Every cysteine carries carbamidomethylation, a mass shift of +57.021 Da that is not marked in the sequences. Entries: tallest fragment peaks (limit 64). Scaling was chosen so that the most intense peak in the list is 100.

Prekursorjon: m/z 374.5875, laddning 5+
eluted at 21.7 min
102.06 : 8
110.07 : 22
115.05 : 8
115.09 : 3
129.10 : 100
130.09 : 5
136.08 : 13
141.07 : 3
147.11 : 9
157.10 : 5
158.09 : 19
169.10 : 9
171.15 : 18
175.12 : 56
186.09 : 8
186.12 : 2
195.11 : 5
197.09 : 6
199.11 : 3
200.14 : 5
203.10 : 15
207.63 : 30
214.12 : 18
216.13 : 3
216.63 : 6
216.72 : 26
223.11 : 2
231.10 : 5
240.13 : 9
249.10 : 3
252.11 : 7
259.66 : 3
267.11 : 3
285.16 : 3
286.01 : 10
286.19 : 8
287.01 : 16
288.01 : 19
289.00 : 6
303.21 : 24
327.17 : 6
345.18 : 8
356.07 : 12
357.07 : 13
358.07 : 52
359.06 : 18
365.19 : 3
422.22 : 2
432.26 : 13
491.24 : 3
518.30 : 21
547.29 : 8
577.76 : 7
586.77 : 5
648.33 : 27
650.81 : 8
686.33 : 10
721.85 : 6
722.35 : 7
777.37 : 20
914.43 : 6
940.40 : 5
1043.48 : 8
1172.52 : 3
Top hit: GGVVNAAKEEHETDEKR (99%)
Modifications: none
Formula: C76H125N25O30
Calculated monoisotopic mass: 1867.9024 Da
Precursor mass error: -0.7 ppm
Intensity explained: 42%
Bond coverage: 14 of 16
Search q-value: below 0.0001
Source protein: U2 snRNP-associated SURP motif-containing protein (U2SURP, O15042)
Protein positions: 138-154
Organism: Homo sapiens
Neutral mass: 1867.901 Da
Order taken from the database: V4-N5
Assignments:
175.12	y1
303.21	y2
432.26	y3
216.63	y3++
547.29	y4
648.33	y5
777.37	y6
914.43	y7
1043.48	y8
1172.52	y9
586.77	y9++
650.81	y10++
686.33	y11++
721.85	y12++
115.05	b2
214.12	b3
158.09	y1-NH3
286.19	y2-NH3
207.63	y3-H2O++
577.76	y9-H2O++
186.12	a3
285.16	internal VNA
102.06	immonium E
110.07	immonium H
722.35	y12++ isotope

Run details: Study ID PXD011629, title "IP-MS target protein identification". Cleaved with trypsin. Note that fragmentation was by HCD.